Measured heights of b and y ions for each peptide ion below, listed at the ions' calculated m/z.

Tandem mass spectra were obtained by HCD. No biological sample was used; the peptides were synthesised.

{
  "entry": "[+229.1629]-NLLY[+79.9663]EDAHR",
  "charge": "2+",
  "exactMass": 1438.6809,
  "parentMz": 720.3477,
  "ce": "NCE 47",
  "ions": {"175.1190": [1000, "y_1"], "312.1779": [130, "y_2"], "344.2131": [750, "b_1"], "383.2150": [600, "y_3"], "457.2972": [440, "b_2"], "498.2419": [60, "y_4"], "570.3813": [290, "b_3"], "627.2845": [20, "y_5"], "813.4109": [40, "b_4"], "942.4535": [20, "b_5"], "1057.4805": [30, "b_6"]}
}

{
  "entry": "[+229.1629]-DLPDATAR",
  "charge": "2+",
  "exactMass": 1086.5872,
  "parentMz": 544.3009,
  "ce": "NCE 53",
  "ions": {"175.1190": [560, "y_1"], "246.1561": [80, "y_2"], "345.1971": [1000, "b_1"], "347.2037": [40, "y_3"], "418.2408": [400, "y_4"], "458.2812": [390, "b_2"], "533.2678": [30, "y_5"], "555.3340": [20, "b_3"], "630.3206": [40, "y_6"], "670.3609": [340, "b_4"], "741.3980": [40, "b_5"], "743.4046": [60, "y_7"]}
}

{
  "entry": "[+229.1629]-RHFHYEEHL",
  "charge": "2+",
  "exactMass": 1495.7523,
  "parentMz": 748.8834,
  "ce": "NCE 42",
  "ions": {"269.1608": [1000, "y_2"], "386.2713": [400, "b_1"], "398.2034": [80, "y_3"], "404.2324": [630, "b_4++"], "485.7641": [390, "b_5++"], "523.3303": [150, "b_2"], "550.2854": [700, "b_6++"], "614.8067": [440, "b_7++"], "670.3986": [140, "b_3"], "807.4576": [210, "b_4"], "970.5209": [100, "b_5"], "1099.5635": [290, "b_6"], "1228.6061": [200, "b_7"]}
}

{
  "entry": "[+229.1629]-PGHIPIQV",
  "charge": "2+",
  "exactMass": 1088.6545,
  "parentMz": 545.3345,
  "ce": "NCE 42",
  "ions": {"118.0863": [20, "y_1"], "246.1448": [90, "y_2"], "317.6974": [150, "b_4++"], "366.2237": [80, "b_5++"], "384.2444": [190, "b_2"], "422.7657": [10, "b_6++"], "456.2816": [20, "y_4"], "521.3033": [1000, "b_3"], "634.3874": [410, "b_4"], "731.4402": [30, "b_5"], "844.5242": [20, "b_6"]}
}

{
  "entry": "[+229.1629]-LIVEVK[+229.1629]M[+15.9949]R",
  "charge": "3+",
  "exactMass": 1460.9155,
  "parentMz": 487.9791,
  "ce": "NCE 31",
  "ions": {"175.1190": [530, "y_1"], "322.1544": [20, "y_2"], "340.2097": [10, "y_3++"], "343.2543": [270, "b_1"], "389.7440": [650, "y_4++"], "454.2653": [20, "y_5++"], "456.3383": [400, "b_2"], "503.7995": [60, "y_6++"], "555.4067": [340, "b_3"], "560.3415": [230, "y_7++"], "570.8915": [1000, "b_6++"], "644.4092": [440, "b_7++"], "684.4493": [930, "b_4"], "783.5178": [60, "b_5"], "907.5233": [20, "y_5"]}
}

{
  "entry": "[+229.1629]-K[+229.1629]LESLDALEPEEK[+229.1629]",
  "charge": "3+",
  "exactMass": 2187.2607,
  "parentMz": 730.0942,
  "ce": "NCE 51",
  "ions": {"294.2177": [260, "b_1++"], "350.7597": [140, "b_2++"], "376.2757": [470, "y_1"], "415.2810": [650, "b_3++"], "458.7970": [370, "b_4++"], "505.3183": [350, "y_2"], "515.3391": [100, "b_5++"], "572.8525": [1000, "b_6++"], "587.4281": [370, "b_1"], "608.3711": [40, "b_7++"], "634.3609": [230, "y_3"], "700.5121": [90, "b_2"], "731.4137": [220, "y_4"], "829.5547": [120, "b_3"], "916.5868": [90, "b_4"], "1029.6709": [20, "b_5"], "1144.6978": [150, "b_6"], "1215.7349": [10, "b_7"]}
}

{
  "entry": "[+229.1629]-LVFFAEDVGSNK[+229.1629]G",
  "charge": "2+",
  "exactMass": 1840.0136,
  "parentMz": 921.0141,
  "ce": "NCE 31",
  "ions": {"343.2543": [950, "b_1"], "433.2972": [170, "y_2"], "442.3227": [1000, "b_2"], "547.3401": [140, "y_3"], "589.3911": [620, "b_3"], "634.3721": [160, "y_4"], "691.3936": [490, "y_5"], "736.4595": [420, "b_4"], "790.4620": [720, "y_6"], "807.4966": [260, "b_5"], "883.4981": [300, "b_12++"], "905.4890": [350, "y_7"], "936.5392": [210, "b_6"], "1034.5316": [240, "y_8"], "1051.5662": [540, "b_7"], "1105.5687": [390, "y_9"], "1150.6345": [180, "b_8"], "1207.6560": [60, "b_9"], "1252.6371": [330, "y_10"], "1294.6881": [40, "b_10"], "1399.7056": [430, "y_11"], "1408.7310": [30, "b_11"], "1498.7739": [240, "y_12"]}
}

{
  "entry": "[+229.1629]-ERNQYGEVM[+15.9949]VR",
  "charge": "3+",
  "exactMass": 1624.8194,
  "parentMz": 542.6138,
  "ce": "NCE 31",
  "ions": {"175.1190": [750, "y_1"], "258.1606": [375, "b_2++"], "274.1874": [125, "y_2"], "315.1821": [500, "b_3++"], "379.2113": [250, "b_4++"], "460.7430": [125, "b_5++"], "520.2912": [250, "y_4"], "553.7750": [1000, "b_7++"], "603.3093": [1000, "b_8++"], "676.8270": [1000, "b_9++"], "706.3552": [750, "y_6"], "726.3611": [250, "b_10++"], "869.4186": [250, "y_7"]}
}